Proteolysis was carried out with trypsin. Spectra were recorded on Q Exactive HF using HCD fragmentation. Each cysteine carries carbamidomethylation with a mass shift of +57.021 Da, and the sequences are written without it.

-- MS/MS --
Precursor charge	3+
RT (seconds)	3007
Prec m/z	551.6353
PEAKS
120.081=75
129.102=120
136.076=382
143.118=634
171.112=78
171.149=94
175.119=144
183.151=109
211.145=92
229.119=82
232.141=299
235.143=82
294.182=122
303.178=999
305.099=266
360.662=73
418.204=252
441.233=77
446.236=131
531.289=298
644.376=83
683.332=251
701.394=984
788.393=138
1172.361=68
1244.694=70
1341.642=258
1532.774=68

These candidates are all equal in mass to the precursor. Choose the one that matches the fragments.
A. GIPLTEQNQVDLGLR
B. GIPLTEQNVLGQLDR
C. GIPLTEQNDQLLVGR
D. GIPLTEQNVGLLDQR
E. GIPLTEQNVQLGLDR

(D)
The b and y ions that match come to 2 for A, 4 for B, 3 for C, 7 for D and 3 for E.

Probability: 0.90
Marked peaks:
a2 143.118
b2 171.112
y1 175.119
internal-IP-CO 183.151
internal-IP 211.145
internal-LD 229.119
y2 303.178
y3 418.204
internal-PLTE 441.233
y4 531.289
y5 644.376
internal-PLTEQN 683.332
y6 701.394